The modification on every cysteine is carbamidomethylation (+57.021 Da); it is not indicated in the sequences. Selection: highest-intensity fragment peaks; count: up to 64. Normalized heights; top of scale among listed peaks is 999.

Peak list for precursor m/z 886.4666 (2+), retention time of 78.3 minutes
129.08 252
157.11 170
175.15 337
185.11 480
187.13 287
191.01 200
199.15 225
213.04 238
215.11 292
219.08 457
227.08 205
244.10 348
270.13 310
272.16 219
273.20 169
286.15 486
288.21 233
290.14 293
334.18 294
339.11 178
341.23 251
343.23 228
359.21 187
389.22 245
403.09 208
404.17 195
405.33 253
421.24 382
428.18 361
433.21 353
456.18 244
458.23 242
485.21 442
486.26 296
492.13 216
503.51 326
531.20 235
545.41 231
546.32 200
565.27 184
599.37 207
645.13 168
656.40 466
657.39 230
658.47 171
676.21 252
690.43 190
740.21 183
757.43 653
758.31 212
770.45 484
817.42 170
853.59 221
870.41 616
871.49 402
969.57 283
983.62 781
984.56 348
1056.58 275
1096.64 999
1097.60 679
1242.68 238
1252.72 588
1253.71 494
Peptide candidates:
- MSSDVGVILLTGNGPSPK: 0.99
Mods: none | Chemical formula: C76H130N20O26S | Calculated monoisotopic mass: 1770.9186 Da | Matched intensity: 49% | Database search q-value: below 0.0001 | Protein: 1,4-dihydroxy-2-naphthoyl-CoA synthase (menB, A0QRD3) | Position in protein: 73-90 | Species: Mycolicibacterium smegmatis | Measured neutral mass: 1770.919 Da | Order not fixed by the main ion series: M1-S2, S3-D4, G6-V7, P15-S16, P17-K18
Ion assignments:
mz,ion
129.08,y1-H2O+
191.01,a2+
219.08,b2+
227.08,y2-NH3+
244.10,y2+
288.21,b3-H2O+
403.09,b4-H2O+
421.24,b4+
428.18,y4+
485.21,y5+
599.37,y6+
656.40,y7+
657.39,y7+ isotope
676.21,b7+
757.43,y8+
758.31,y8+ isotope
870.41,y9+
871.49,y9+ isotope
983.62,y10+
984.56,y10+ isotope
1096.64,y11+
1097.60,y11+ isotope
1252.72,y13+
1253.71,y13+ isotope

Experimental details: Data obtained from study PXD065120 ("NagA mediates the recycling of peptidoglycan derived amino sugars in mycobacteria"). The biological source of the sample is Mycolicibacterium smegmatis. Whole-cell proteomics of Mycobacterium smegmatis wild type and a nagA deletion mutant grown in 7H9 medium to mid-exponential phase. The study asks how loss of the GlcNAc-6-P deacetylase NagA changes cell wall related protein abundance. The sample: material: whole cells; medium: Middlebrook 7H9; time: mid-exponential phase (OD600 0.8); genotype: nagA deletion mutant. The protease used was trypsin. The mass spectrometer used for acquisition was Orbitrap Fusion. The fragment scans are low resolution (about ±0.5 m/z).